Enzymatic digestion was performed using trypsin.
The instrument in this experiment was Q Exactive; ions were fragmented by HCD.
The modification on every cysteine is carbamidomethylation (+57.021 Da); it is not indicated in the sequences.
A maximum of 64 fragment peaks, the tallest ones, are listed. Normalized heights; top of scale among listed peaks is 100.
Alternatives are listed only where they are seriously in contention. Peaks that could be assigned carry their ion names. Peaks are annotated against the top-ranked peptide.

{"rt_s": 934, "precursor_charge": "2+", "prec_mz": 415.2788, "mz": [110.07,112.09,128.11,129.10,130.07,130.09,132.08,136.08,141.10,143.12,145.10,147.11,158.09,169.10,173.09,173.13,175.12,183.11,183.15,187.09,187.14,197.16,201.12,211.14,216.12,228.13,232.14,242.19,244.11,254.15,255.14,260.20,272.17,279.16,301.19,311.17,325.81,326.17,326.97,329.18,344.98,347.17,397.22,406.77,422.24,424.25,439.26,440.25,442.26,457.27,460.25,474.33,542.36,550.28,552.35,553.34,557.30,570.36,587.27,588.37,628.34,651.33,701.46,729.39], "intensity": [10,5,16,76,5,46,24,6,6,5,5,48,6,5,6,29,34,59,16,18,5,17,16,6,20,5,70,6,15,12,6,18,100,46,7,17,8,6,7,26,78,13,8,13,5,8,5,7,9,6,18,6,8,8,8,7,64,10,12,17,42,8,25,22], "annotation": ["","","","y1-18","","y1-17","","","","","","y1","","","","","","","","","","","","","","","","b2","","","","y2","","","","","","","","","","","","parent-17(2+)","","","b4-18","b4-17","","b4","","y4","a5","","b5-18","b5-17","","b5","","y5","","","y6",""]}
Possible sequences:
1) KLNTLIK (0.50)
2) KLNTLLK (0.50)
Observed mass: 828.543 Da